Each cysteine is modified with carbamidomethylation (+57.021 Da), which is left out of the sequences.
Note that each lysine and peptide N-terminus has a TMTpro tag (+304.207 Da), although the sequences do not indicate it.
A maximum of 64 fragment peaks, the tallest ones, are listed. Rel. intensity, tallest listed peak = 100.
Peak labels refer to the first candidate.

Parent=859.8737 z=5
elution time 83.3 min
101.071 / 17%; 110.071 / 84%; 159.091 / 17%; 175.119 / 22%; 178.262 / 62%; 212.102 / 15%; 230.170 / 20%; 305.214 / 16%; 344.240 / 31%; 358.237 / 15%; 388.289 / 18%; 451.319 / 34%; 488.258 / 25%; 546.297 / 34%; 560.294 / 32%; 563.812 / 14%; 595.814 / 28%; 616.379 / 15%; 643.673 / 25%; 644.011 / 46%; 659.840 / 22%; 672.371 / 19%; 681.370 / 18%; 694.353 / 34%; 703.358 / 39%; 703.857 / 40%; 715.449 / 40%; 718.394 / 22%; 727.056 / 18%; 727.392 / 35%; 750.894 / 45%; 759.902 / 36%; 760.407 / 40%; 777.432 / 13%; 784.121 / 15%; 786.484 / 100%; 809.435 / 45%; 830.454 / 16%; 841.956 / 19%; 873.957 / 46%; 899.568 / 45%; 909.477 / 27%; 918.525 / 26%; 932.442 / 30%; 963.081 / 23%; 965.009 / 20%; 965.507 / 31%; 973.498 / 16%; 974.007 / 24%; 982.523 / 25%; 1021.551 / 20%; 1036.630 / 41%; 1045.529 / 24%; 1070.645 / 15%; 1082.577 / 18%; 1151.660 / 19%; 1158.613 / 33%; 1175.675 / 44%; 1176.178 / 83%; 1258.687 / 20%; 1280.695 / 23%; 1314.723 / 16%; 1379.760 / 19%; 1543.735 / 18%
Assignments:
  175.12 y1 +R
  616.38 y5
  715.45 y6 +V
  786.48 y7 +A
  899.57 y8 +L
  1036.63 y9 +H
  1151.66 y10 +D
  1280.70 y11 +E
  1379.76 y12 +V
  963.08 y14 2+ +KL
  1175.68 y18 2+
  784.12 y18 3+
  982.52 b7
  560.29 b8 2+ +H
  595.81 b9 2+ +A
  659.84 b10 2+ +Q
  703.36 b11 2+ +S
  759.90 b12 2+ +L
  809.44 b13 2+ +V
  873.96 b14 2+ +E
  909.48 b15 2+ +A
  973.50 b16 2+ +Q
  918.53 b7-CH4SO
  694.35 b11-H2O 2+
  750.89 b12-H2O 2+
  212.10 int PN
  101.07 imm(Q)
  110.07 imm(H)
  305.21 whole tag
  703.86 b11 2+ isotope
  760.41 b12 2+ isotope
  974.01 b16 2+ isotope
  1176.18 y18 2+ isotope
Candidates:
* SSLATM(+15.99)AHAQSLVEAQPNVDKLVEDHLAVQSLIR	99%
Modified residues: oxidation on M6 | Chemical formula: C174[13C]14H314N48[15N]4O59S | Theoretical neutral mass: 4294.3241 Da | Precursor mass error: +1.9 ppm | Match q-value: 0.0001

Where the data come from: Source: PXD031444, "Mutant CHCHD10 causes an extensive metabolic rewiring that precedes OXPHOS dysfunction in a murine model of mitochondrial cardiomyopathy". Source species: Mus musculus. Conditions of this sample: material: heart. Enzyme used for proteolysis: trypsin. Acquisition details: instrument Orbitrap Fusion Lumos, fragmentation HCD.